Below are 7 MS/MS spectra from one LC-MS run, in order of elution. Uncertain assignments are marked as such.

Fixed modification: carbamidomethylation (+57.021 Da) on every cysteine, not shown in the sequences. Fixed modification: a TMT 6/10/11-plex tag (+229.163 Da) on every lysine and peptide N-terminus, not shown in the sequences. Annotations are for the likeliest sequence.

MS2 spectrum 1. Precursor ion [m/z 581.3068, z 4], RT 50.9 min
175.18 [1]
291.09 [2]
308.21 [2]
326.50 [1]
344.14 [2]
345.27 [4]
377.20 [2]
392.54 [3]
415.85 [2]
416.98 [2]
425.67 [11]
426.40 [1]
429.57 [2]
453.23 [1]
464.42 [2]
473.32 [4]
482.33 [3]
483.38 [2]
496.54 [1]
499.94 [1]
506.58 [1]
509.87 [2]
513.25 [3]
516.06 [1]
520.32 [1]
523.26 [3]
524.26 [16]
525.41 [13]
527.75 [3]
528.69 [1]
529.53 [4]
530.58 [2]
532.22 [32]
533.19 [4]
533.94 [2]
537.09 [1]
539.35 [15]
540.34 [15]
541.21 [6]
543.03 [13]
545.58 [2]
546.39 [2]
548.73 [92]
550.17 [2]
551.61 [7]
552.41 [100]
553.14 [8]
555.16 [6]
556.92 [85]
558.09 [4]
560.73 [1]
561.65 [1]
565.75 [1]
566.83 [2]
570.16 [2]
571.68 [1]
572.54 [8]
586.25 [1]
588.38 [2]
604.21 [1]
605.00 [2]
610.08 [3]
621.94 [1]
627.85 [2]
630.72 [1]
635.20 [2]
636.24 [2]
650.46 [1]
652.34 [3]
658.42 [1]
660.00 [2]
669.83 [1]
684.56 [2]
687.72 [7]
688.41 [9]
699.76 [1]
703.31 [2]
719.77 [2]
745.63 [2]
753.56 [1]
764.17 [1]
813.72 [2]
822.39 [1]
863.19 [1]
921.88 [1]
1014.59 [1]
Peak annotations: 345.27 is y3, 482.33 is y4, 652.34 is y6, 425.67 is y8++, 552.41 is y10++, 610.08 is b9++, 524.26 is b12+++, 539.35 is y11-H3PO4++, 548.73 is b14-H3PO4+++, 556.92 is prec-H3PO4++++
Possible peptides:
  PIRPGHYPASS(+79.97)PTAVHAVR (likely)
  PIRPGHYPAS(+79.97)SPTAVHAVR (unlikely)
The doubt is over which residue is modified.

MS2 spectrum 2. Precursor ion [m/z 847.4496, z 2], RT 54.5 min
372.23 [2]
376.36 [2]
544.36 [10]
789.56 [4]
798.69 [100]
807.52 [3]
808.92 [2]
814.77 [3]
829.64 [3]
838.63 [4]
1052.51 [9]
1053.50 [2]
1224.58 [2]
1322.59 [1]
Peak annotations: 376.36 is y1, 544.36 is y3, 372.23 is b2, 1224.58 is y11-H3PO4, 1052.51 is b10-H3PO4, 798.69 is prec-H3PO4++, 838.63 is prec-H2O++, 1053.50 is b10-H3PO4 iso1
Possible peptides:
  AAPSPASTAS(+79.97)PAK (possible)
  AAPS(+79.97)PASTASPAK (unlikely)
  AAPSPAS(+79.97)TASPAK (unlikely)
The doubt is over which residue is modified.

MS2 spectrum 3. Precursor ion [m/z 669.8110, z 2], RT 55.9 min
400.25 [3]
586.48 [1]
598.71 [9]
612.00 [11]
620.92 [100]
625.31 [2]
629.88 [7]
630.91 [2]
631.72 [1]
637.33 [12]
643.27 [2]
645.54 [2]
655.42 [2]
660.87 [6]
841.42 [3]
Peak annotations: 841.42 is y7, 400.25 is b2-H3PO4, 620.92 is prec-H3PO4++, 660.87 is prec-H2O++
Possible peptides:
  TS(+79.97)SESIYSR (possible)
  T(+79.97)SSESIYSR (unlikely)
The doubt is over which residue is modified.

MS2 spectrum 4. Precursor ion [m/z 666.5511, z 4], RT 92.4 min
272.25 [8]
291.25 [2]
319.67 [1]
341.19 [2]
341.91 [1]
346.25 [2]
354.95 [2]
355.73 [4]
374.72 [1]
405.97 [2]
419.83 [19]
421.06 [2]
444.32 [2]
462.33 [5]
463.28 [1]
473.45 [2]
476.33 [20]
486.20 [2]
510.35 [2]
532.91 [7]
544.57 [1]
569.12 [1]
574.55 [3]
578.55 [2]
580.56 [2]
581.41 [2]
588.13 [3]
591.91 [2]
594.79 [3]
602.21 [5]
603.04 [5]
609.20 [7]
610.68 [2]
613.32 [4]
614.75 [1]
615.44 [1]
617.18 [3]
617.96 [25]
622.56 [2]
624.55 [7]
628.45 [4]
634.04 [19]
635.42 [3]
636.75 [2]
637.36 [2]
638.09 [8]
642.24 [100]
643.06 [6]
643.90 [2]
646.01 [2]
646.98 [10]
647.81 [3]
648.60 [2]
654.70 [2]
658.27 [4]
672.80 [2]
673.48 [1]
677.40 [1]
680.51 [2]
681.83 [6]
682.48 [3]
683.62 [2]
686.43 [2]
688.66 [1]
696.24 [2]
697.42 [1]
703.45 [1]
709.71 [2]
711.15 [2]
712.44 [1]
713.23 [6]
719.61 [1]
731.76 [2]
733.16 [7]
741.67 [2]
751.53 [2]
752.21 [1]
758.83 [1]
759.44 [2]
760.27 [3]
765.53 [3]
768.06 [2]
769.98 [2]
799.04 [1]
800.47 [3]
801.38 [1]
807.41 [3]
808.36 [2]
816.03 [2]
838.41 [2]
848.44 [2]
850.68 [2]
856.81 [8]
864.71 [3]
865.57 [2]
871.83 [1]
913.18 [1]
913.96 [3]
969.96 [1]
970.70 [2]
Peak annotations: 272.25 is y2, 609.20 is y5, 696.24 is y6, 602.21 is y10++, 856.81 is y14++, 581.41 is b3, 419.83 is b6++, 476.33 is b7++, 636.75 is y11-H3PO4++, 681.83 is b11-H3PO4++, 642.24 is prec-H3PO4++++
Possible peptides:
  VDHGAEIITQS(+79.97)PSRS(+79.97)SVAS(+79.97)PR (unlikely)
  VDHGAEIITQS(+79.97)PS(+79.97)RSSVAS(+79.97)PR (unlikely)
  VDHGAEIITQS(+79.97)PSRSS(+79.97)VAS(+79.97)PR (unlikely)
The doubt is over which residue is modified.

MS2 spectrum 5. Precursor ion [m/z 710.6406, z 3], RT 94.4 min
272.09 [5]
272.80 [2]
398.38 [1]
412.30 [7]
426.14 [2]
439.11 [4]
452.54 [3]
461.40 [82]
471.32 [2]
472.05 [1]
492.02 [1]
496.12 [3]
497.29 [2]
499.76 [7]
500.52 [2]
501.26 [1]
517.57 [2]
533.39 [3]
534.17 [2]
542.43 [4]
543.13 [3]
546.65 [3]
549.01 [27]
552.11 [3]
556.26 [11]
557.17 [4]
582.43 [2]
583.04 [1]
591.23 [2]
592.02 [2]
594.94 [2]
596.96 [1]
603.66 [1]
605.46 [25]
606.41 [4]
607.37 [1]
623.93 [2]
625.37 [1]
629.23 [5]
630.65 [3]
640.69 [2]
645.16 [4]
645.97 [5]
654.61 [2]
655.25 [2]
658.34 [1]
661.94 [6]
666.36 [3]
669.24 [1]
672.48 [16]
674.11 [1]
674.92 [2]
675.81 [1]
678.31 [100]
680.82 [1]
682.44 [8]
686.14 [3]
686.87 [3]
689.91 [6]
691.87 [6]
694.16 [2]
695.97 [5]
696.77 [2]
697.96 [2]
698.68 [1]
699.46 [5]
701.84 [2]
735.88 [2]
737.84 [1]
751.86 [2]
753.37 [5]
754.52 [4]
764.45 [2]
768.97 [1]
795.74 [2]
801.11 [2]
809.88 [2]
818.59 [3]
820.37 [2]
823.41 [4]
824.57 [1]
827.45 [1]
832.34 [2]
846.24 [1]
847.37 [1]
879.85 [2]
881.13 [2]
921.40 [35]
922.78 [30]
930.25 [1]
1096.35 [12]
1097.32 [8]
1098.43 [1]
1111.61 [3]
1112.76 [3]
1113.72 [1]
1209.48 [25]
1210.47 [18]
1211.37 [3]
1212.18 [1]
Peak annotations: 272.09 is y2, 439.11 is y3, 496.12 is y4, 753.37 is y6, 921.40 is y8, 461.40 is y8++, 922.78 is y16++, 629.23 is b4, 1096.35 is b8, 549.01 is b8++, 1209.48 is b9, 605.46 is b9++, 823.41 is y8-H3PO4, 412.30 is y8-H3PO4++, 499.76 is b8-H3PO4++, 556.26 is b9-H3PO4++, 678.31 is prec-H3PO4+++, 824.57 is y8-H3PO4 iso1, 1097.32 is b8 iso1, 1210.47 is b9 iso1
Possible peptides:
  GDQVS(+79.97)QN(+0.98)GLPAEQGS(+79.97)PR (likely)
  GDQVS(+79.97)Q(+0.98)NGLPAEQGS(+79.97)PR (unlikely)
  GDQ(+0.98)VS(+79.97)QNGLPAEQGS(+79.97)PR (unlikely)
Protein match: Spectrin beta chain, non-erythrocytic 1 (Sptbn1, Q62261) | Position in protein: 2123-2139

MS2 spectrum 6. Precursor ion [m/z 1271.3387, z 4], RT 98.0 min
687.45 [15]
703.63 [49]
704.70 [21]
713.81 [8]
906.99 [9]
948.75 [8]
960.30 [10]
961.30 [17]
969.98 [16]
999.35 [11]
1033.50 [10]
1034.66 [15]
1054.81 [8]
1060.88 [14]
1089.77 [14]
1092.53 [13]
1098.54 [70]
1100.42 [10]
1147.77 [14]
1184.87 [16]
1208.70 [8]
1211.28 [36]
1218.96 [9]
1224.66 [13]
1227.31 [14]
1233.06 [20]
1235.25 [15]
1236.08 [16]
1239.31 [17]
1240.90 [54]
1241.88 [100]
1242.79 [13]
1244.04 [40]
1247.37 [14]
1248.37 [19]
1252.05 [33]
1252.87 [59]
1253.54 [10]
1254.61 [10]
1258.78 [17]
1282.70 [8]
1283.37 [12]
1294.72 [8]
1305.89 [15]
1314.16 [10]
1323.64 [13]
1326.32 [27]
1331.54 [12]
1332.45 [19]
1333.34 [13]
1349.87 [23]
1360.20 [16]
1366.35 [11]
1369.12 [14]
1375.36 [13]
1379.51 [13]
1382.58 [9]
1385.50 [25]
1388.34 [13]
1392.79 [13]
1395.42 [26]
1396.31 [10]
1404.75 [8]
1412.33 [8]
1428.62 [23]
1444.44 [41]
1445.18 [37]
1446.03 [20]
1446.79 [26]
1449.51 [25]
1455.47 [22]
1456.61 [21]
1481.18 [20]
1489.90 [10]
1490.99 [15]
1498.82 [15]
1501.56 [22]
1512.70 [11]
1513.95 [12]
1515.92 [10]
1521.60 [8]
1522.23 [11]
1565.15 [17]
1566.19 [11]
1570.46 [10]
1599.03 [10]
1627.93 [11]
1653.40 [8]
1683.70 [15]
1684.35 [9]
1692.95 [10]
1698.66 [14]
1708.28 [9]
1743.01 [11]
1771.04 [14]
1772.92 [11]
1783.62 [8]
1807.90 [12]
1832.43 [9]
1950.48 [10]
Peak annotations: 713.81 is y11++, 1512.70 is y12, 1240.90 is y19++, 1444.44 is y22++, 1323.64 is b9, 969.98 is b14++, 1349.87 is b20++, 1252.05 is b19-H3PO4++, 1395.42 is y22-H3PO4++ or y21++
Possible peptides:
  MQVDQEEPHTEEQQQQPQT(+79.97)PAENKAESEEMETSQAGSK isolated at M+1 (likely)
  MQVDQEEPHTEEQQQQPQTPAENKAESEEMETSQAGS(+79.97)K isolated at M+1 (unlikely)
  MQVDQEEPHTEEQQQQPQTPAENKAESEEMETS(+79.97)QAGSK isolated at M+1 (unlikely)
The doubt is over which residue is modified.
Protein match: Heat shock 70 kDa protein 4 (Hspa4, Q61316) | Position in protein: 522-559

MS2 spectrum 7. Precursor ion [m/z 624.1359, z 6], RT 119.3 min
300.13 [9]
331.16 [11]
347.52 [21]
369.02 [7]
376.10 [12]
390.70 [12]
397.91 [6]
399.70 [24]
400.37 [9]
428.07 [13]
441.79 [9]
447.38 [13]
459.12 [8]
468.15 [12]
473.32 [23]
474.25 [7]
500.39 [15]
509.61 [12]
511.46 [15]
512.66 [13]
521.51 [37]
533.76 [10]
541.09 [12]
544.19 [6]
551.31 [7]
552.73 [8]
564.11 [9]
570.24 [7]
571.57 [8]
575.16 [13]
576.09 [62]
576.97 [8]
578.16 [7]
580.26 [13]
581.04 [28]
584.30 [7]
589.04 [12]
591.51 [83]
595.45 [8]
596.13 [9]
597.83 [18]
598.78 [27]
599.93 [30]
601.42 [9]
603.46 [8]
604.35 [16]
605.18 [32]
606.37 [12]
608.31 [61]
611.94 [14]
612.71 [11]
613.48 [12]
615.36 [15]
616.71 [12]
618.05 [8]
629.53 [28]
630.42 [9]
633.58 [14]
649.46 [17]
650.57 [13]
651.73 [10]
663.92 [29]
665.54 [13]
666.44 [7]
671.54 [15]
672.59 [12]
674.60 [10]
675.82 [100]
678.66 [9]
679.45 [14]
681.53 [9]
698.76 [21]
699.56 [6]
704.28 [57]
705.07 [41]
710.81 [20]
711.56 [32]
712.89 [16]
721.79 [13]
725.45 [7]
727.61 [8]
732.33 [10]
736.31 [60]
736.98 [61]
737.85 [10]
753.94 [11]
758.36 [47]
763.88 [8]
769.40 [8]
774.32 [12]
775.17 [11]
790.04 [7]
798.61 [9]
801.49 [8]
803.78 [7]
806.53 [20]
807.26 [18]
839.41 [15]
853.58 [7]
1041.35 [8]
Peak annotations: 473.32 is y2, 736.98 is y17+++, 511.46 is b3, 711.56 is b5, 798.61 is b6, 474.25 is y2 iso1
Possible peptides:
  APISLSQDPSPPLN(+0.98)GSTTSCGPDRRT(+79.97)PS(+79.97)PK (possible)
  APISLSQDPS(+79.97)PPLNGSTTSCGPDRRTPS(+79.97)PK isolated at M+1 (unlikely)

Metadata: Sample from Mus musculus. Recorded for this sample: material: striatum; treatment: L-DOPA; extract: phosphopeptide enrichment (Fe-NTA). Digestion was done with trypsin. Setup: Orbitrap Fusion, CID. Low-resolution MS/MS; allow 0.5 m/z on fragment masses.